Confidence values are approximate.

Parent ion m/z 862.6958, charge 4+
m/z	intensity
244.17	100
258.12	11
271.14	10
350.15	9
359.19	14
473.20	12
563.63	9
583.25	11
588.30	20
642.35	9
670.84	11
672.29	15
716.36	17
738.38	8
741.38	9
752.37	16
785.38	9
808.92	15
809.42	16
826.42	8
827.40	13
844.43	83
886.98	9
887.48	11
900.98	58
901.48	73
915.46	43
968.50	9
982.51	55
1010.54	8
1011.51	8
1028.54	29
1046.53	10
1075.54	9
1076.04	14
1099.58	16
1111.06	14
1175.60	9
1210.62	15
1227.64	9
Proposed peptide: KVGEIDNRGSHFYLALYWAQALAQQTQDPK
Reliability: 99%
Chemical formula: C156H235N43O46 | Monoisotopic mass: 3446.7371 Da | Error: +4.9 ppm | Cleavages seen: 15 of 29 | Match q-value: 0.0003 | Source protein: Isocitrate dehydrogenase [NADP] (idh, A0A0K2G8E9) | Organism: Nitrospira moscoviensis | Order taken from the database: K1-D6, N7-F12, A15-L16, A23-Q24, T26-Q27, P29-K30
What each peak is:
244.17 y2
359.19 y3
588.30 y5
716.36 y6
915.46 y8
1028.54 y9
1099.58 y10
1227.64 y11
642.35 b6
670.84 b12++
752.37 b13++
808.92 b14++
900.98 b16++
982.51 b17++
1075.54 b18++
1111.06 b19++
1210.62 b21++
827.40 y7-NH3
1011.51 y9-NH3
738.38 b7-H2O
1175.60 b11-H2O
258.12 internal WA
271.14 internal AQA
350.15 internal YW
473.20 internal QTQD
809.42 b14++ M+1
901.48 b16++ M+1
1076.04 b18++ M+1

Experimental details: The sample was taken from Nitrospira moscoviensis. The enzyme used for digestion was trypsin. Spectra were acquired on Q Exactive.